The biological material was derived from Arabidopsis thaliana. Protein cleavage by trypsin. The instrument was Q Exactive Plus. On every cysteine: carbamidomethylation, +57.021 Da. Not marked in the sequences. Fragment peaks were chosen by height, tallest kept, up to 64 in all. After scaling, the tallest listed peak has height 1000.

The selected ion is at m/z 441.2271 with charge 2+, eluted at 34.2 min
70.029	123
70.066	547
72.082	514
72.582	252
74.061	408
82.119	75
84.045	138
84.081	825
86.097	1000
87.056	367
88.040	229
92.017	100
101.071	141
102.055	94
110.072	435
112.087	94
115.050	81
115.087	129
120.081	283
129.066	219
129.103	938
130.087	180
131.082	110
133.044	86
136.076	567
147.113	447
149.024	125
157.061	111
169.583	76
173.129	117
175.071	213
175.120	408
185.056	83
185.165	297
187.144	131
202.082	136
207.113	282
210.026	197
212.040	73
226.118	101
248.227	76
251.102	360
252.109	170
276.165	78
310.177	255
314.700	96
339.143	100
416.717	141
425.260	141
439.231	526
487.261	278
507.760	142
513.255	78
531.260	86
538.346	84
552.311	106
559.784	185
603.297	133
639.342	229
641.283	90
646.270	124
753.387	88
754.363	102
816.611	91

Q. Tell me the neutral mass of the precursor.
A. Evaluating 2 × (m/z − 1.00728) gives 880.440 Da.

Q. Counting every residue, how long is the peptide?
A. 8 residues in total.

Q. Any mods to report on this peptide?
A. No reportable modification.

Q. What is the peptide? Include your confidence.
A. AGNSIYTR (near certain)

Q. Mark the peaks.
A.
Imm-T	74.06
Imm-L/I	86.10
Imm-N	87.06
a2	101.07
Imm-R-NH3	112.09
b2	129.07
Imm-Y	136.08
y1	175.12
y2	276.17
y3	439.23
y4	552.31
y5	639.34
y6	753.39

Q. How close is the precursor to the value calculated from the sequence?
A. Calc. m/z 441.2274, error -0.7 ppm.

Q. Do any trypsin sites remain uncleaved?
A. No site was missed.

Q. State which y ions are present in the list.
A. y1, y2, y3, y4, y5 and y6.